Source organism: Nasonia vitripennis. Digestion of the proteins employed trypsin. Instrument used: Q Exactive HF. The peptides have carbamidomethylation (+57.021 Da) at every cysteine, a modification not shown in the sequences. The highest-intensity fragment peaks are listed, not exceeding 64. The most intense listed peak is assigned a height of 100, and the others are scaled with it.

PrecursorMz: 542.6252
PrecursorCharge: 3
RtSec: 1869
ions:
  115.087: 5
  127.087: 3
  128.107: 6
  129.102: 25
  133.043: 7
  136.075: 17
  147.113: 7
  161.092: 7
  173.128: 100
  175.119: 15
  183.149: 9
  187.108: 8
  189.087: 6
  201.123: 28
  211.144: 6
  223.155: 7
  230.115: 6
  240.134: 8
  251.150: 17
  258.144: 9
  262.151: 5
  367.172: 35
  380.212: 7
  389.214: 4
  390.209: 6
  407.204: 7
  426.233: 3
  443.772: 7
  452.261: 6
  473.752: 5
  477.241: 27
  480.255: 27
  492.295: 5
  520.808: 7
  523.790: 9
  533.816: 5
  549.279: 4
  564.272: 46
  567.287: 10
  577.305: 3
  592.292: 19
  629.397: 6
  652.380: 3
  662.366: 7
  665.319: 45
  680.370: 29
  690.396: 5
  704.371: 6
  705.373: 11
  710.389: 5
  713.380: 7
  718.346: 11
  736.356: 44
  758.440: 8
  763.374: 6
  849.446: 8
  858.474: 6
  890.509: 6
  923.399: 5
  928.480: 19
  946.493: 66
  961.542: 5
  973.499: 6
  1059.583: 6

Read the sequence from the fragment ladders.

The precursor, m/z 542.6252 with charge state 3+, has neutral mass 1624.854 Da.

y ions in order from the C-terminus, measured from water plus a proton (19.018):
y1 175.119: +156.101 = R
y2 262.151: +87.032 = S
y3 390.209: +128.058 = Q
y4 477.241: +87.032 = S
y5 564.272: +87.031 = S
y6 665.319: +101.047 = T
y7 736.356: +71.037 = A
y8 849.446: +113.090 = L/I
y9 946.493: +97.047 = P
y10 1059.583: +113.090 = L/I
Spacing between the final y ion and MH+: 566.28 = an unassigned stretch

b series, N-terminal residue first, counted from a proton (1.007):
b2 201.123: +200.116 = a gap consistent with L/I + S, or T + V
b? 567.287: +366.164 = an unassigned stretch
b? 680.370: +113.083 = L/I
b? 890.509: +210.139 = a gap consistent with L/I + P
b? 961.542: +71.033 = A

From these steps alone: [200.116 Da][366.164 Da]LPLATSSQSR. Read L as L or I.

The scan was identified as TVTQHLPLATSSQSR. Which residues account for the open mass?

- TV: calculated 200.116, observed 200.116
- TQH: calculated 366.165, observed 366.164
Its calculated mass is 1624.853 Da, and the precursor gives 1624.854.

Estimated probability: 0.99
Peak identities: int TS-28 (161.092), a(2) (173.128), y(1) (175.119), int LP-28 (183.149), int TS (189.087), b(2) (201.123), int LP (211.144), int HL-28 (223.155), int TQ (230.115), int HL (251.150), y(2) (262.151), int TQH (367.172), b(7)-18^2+ (380.212), b(7)^2+ (389.214), y(3) (390.209), y(9)^2+ (473.752), y(4) (477.241), int TQHL (480.255), b(5)-18 (549.279), y(5) (564.272), b(5) (567.287), a(6) (652.380), b(6)-18 (662.366), y(6) (665.319), b(6) (680.370), y(13)-18^2+ (704.371), y(13)^2+ (713.380), y(7)-18 (718.346), y(7) (736.356), y(8) (849.446), b(8) (890.509), y(9)-18 (928.480), y(9) (946.493), b(9) (961.542), y(10) (1059.583)